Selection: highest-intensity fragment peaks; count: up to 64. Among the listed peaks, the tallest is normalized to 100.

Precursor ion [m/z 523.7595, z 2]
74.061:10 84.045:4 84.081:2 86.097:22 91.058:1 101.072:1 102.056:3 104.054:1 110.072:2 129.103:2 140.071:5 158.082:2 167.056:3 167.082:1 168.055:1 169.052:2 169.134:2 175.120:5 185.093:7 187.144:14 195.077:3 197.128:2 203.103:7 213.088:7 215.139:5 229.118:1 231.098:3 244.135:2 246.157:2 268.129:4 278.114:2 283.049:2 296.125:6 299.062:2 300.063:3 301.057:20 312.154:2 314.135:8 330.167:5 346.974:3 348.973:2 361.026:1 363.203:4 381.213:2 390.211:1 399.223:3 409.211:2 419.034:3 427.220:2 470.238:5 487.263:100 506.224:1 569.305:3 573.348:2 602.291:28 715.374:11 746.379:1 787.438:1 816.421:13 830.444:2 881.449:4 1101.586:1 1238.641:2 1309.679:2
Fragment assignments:
175.120  y1
390.211  y3
487.263  y4
244.135  y4^2
602.291  y5
715.374  y6
816.421  y7
231.098  b2
470.238  y4-NH3
213.088  b2-H2O
314.135  b3-H2O
427.220  b4-H2O
102.056  a1
203.103  a2
187.144  internal TL-CO
197.128  internal TL-H2O
215.139  internal TL
229.118  internal LD
312.154  internal TLD-H2O
330.167  internal TLD
74.061  T immonium
84.045  E-H2O immonium
86.097  L/I immonium
Candidate peptides:
1) ETTLDPNTR: 0.99
Modified residues: none
Theoretical neutral mass: 1045.5040 Da
Mass error: +0.4 ppm
Cleavages seen: 6 of 8
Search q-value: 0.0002
Neutral mass: 1045.504 Da
Residues whose order the peaks leave open: E1-T2, N7-T8

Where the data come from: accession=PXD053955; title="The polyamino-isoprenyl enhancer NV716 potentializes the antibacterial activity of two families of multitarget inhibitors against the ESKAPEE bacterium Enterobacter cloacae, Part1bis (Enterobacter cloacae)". The sample was prepared from Enterobacter cloacae. Cells treated overnight with probe plus NV716 were bead-lysed, clicked to desthiobiotin-PEG3-azide and enriched on streptavidin. Proteins ran briefly into a NuPAGE gel and were trypsin digested. LC-MS/MS ran on a Q Exactive Plus with HCD, label-free quantification. Sample details: strain: ATCC 23355; material: cell lysate; extract: streptavidin enrichment of click-labelled proteins. Protein cleavage by trypsin. Instrument: Q Exactive Plus. The software merged each recognised isotope cluster into one peak at charge 1.